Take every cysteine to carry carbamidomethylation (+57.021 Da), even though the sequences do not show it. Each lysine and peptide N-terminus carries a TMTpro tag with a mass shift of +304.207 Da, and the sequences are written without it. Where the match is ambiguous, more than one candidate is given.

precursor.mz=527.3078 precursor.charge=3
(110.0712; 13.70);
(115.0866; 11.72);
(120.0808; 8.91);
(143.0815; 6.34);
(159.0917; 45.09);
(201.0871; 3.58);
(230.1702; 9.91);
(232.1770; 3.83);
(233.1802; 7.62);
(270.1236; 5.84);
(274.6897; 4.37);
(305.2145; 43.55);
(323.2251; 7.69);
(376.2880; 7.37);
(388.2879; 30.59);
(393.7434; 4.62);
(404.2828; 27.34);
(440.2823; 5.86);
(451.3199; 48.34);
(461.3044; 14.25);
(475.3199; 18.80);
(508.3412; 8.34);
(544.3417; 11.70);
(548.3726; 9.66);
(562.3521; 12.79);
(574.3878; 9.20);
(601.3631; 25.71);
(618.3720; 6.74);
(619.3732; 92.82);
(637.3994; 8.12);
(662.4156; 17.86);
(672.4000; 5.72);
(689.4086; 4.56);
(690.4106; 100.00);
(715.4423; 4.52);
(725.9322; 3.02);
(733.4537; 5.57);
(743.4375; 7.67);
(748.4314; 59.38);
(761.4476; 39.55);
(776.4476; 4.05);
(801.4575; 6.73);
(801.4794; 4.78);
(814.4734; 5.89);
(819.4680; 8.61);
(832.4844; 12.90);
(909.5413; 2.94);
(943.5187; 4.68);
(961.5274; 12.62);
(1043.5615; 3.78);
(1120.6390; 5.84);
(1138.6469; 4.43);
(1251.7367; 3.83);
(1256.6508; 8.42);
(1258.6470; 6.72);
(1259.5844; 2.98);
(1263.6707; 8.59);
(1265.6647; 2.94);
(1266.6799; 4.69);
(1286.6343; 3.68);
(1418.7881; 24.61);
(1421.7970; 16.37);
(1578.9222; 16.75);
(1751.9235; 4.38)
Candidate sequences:
1. VASGAAAE(-18.01)WK (90%)
Precursor error: +0.0 ppm; Explained intensity: 67%; Backbone bonds with an ion: 9 of 9; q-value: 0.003; Protein match: NADH-ubiquinone oxidoreductase 75 kDa subunit, mitochondrial (Ndufs1, Q66HF1); Species: Rattus norvegicus
Fragment annotation: 115.0866: internal AA-CO; 143.0815: internal AA; 159.0917: imm. W; 305.2145: tag ion; 376.2880: a1; 404.2828: b1; 451.3199: y1; 475.3199: b2; 544.3417: b3-H2O; 562.3521: b3; 601.3631: b4-H2O; 619.3732: b4; 637.3994: y2; 662.4156: a5; 672.4000: b5-H2O; 690.4106: b5; 733.4537: a6; 743.4375: b6-H2O; 748.4314: y3; 761.4476: b6; 801.4575: y4-H2O; 814.4734: b7-H2O; 819.4680: y4; 832.4844: b7; 943.5187: b8

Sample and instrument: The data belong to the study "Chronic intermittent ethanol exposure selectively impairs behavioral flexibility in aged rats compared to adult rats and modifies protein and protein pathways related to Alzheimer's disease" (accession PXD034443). Origin (species): Rattus norvegicus. Experimental condition: material: hippocampus; time: aged (70 weeks old at start); tmt mix: ethanol gavage and water gavage rats; fraction: 6. Protein cleavage by trypsin. Instrument for these spectra: Q Exactive HF.